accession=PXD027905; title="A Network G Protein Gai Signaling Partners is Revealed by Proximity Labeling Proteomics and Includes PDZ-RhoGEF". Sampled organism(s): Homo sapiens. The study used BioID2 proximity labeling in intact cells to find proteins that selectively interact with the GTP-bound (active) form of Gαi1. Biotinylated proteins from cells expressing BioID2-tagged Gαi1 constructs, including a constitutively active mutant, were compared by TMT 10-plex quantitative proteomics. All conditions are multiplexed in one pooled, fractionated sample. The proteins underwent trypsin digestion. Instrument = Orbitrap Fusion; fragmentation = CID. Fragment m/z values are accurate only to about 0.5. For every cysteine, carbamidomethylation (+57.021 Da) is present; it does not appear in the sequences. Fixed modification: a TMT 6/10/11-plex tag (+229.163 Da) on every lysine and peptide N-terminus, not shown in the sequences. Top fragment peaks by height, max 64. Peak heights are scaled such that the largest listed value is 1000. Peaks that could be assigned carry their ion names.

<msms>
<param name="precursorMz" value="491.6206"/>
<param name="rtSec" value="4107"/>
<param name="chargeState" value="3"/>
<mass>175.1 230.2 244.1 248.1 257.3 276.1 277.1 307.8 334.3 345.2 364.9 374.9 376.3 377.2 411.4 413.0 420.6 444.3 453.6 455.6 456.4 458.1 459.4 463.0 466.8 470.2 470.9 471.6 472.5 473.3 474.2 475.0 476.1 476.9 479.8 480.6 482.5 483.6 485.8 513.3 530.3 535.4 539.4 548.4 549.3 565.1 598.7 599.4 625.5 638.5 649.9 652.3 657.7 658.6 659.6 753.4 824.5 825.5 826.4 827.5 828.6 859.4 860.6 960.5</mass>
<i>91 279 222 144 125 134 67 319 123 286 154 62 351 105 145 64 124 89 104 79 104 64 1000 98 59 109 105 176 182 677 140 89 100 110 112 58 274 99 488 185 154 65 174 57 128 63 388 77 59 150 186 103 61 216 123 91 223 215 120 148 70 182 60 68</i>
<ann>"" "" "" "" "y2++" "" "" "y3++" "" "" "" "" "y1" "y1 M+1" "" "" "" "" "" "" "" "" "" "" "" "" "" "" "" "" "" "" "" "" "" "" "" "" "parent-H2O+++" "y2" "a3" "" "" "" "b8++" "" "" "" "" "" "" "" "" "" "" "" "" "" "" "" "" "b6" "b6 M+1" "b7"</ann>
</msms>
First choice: LNTSVDTHK [secure, 98%]
Modified residues: only the fixed ones
Elemental formula: C58[13C]8H111N15[15N]2O20
Monoisotopic mass: 1471.8400 Da
Mass error: -0.0 ppm
Bond coverage: 3 of 8
Protein's organism: Homo sapiens